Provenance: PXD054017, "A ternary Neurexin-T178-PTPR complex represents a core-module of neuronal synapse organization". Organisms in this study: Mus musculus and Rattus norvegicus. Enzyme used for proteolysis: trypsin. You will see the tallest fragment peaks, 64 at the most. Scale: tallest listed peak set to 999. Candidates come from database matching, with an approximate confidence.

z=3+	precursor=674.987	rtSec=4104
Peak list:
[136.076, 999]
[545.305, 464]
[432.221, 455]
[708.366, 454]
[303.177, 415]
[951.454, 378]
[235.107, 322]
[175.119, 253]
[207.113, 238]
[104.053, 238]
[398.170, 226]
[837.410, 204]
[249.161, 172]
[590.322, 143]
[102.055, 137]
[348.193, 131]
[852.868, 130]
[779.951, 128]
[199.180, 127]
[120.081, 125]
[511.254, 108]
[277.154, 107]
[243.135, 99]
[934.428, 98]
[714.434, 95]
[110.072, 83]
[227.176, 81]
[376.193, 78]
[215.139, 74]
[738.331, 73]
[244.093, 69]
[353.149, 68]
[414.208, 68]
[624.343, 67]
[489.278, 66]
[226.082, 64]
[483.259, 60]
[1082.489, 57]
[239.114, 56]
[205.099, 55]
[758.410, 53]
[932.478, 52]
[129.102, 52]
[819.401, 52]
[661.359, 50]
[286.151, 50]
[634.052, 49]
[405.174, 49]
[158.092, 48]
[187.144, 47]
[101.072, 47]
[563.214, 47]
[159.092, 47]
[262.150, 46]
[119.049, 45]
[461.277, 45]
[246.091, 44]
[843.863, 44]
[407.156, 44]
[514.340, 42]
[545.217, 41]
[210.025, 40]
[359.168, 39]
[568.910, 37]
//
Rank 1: YAYLLESTMNEYIEQR [very strong]
Formula: C90H135N21O30S
Explained intensity: 78%
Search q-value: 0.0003
Neutral mass: 2021.939 Da
Fragment matches: 101.072 imm(Q) | 102.055 imm(E) | 104.053 imm(M) | 136.076 imm(Y) | 158.092 y1-NH3 | 175.119 y1 | 199.180 int. LL-CO | 207.113 a2 | 215.139 int. LE-CO | 226.082 int. NE-H2O | 227.176 int. LL | 235.107 b2 | 243.135 int. LE | 244.093 int. NE | 246.091 int. MN | 249.161 int. YL-CO | 277.154 int. YL | 286.151 y2-NH3 | 303.177 y2 | 348.193 int. AYL | 398.170 b3 | 407.156 int. NEY | 414.208 y3-H2O | 432.221 y3 | 461.277 int. AYLL | 483.259 a4 | 511.254 b4 | 545.305 y4 | 624.343 b5 | 708.366 y5 | 819.401 y6-H2O | 837.410 y6 | 934.428 y7-NH3 | 951.454 y7 | 1082.489 y8